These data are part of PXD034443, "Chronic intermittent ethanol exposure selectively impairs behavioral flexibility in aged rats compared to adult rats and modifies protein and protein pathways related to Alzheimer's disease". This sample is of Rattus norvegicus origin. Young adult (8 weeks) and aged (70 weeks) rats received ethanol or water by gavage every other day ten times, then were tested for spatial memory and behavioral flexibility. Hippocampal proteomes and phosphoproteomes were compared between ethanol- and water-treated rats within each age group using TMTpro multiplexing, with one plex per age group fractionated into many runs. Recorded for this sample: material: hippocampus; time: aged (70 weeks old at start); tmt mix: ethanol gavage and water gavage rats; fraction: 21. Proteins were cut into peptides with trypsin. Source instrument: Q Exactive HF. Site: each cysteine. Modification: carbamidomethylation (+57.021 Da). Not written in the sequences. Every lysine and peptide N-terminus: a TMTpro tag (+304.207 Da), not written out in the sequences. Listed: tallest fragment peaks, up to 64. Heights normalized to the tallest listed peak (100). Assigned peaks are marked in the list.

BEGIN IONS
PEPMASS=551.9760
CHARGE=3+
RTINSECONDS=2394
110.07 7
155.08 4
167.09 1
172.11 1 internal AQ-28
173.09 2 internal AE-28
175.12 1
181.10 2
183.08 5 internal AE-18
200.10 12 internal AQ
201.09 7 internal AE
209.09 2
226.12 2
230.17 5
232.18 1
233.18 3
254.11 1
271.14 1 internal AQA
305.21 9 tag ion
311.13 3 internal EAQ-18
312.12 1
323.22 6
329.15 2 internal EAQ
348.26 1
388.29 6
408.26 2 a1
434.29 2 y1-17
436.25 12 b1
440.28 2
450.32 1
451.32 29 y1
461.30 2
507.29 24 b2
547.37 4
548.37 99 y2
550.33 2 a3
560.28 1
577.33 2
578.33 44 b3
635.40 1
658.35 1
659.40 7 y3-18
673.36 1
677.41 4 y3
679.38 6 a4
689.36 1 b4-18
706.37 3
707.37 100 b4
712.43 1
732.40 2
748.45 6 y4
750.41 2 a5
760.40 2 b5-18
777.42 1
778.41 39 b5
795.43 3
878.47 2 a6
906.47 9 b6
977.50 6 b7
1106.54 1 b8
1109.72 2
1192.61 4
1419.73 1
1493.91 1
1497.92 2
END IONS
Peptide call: MAAEAQAEPK, probability 0.99
Modifications: only the fixed ones | Molecular formula: C59[13C]14H122N14[15N]4O22S | Calculated mass: 1652.9053 Da | Error: +0.5 ppm | Intensity explained: 85% | Cleavages seen: 9 of 9 | Stretches of unproven order: none